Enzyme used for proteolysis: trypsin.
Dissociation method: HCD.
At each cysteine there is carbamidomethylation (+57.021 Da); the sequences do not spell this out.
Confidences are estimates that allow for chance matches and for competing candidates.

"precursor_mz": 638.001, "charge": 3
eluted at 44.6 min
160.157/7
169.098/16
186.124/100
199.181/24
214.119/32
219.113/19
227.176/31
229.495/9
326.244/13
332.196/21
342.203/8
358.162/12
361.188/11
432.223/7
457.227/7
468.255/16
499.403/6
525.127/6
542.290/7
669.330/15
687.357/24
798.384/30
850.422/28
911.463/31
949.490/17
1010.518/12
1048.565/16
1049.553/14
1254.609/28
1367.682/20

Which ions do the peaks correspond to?
y4 = 468.255, y6 +NS = 669.330, y7 +E = 798.384, y8 +I = 911.463, y9 +V = 1010.518, y11 +DE = 1254.609, y12 +I = 1367.682, b2 +NV = 214.119, b3 +F = 361.188, b4 +A = 432.223, a2 = 186.124, internal II-CO = 199.181, internal FA = 219.113, internal II = 227.176, internal FAI = 332.196, internal IID = 342.203, internal IDE = 358.162, internal IDEV = 457.227

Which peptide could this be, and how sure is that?
NVFAIIDEVIENSPSHK
Certainty: secure

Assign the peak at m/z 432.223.
It is b4 at m/z 432.223: the first 4 residues (NVFA), charge 1+.

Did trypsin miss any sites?
No.

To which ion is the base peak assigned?
Peak at m/z 186.124, assigned a2: the first 2 residues (NV), charge 1+, minus CO.